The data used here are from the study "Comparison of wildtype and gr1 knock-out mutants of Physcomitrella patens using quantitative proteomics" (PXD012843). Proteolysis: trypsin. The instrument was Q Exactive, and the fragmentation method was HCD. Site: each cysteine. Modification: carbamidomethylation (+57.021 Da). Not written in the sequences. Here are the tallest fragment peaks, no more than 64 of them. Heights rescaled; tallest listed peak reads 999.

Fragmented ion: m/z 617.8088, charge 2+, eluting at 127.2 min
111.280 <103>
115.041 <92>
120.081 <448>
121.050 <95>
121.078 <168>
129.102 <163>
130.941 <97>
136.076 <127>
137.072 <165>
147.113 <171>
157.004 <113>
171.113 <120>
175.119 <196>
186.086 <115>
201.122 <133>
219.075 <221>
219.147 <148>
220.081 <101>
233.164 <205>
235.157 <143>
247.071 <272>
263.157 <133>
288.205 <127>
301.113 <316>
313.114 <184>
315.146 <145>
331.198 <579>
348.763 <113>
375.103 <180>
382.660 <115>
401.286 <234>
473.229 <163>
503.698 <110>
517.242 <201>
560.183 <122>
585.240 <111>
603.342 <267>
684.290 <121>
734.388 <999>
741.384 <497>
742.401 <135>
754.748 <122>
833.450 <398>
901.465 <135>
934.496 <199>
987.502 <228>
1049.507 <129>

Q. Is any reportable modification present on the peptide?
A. No, none.

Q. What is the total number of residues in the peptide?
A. 12 residues long.

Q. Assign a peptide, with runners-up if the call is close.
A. AGGDTVMSDIIR, probability 0.99

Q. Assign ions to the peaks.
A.
y1	175.119
y2	288.205
y3	401.286
y5	603.342
y6	734.388
y7	833.450
y8	934.496
b3	186.086
b4	301.113

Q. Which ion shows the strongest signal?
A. Ion y6 is the peak at m/z 734.388: the last 6 residues (MSDIIR), charge 1+.

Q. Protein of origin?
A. HMA domain-containing protein (LOC112275106, A0A2K1IN20), residues 516 to 527.